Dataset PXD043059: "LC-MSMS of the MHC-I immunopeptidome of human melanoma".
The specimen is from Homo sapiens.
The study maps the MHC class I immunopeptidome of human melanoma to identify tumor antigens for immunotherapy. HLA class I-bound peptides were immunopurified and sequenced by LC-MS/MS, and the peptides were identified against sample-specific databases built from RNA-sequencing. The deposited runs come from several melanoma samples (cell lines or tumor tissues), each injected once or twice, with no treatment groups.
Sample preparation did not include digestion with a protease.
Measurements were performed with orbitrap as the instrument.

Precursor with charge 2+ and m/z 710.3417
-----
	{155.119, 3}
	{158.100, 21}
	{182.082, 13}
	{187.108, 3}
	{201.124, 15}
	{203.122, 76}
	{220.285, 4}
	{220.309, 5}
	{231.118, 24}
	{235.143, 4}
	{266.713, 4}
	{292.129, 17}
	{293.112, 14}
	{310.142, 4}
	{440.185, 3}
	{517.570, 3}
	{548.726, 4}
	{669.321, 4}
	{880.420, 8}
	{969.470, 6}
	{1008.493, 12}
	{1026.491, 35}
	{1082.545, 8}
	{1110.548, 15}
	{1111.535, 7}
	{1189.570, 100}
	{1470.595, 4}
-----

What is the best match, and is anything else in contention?
MVYGNERFIQY (prob. 99%)

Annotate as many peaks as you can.
1189.570 y9, 203.122 a2, 231.118 b2, 292.129 y2-H2O, 1110.548 b9, 293.112 y2-NH3, 182.082 y1, 1008.493 y8-H2O, 1082.545 a9, 310.142 y2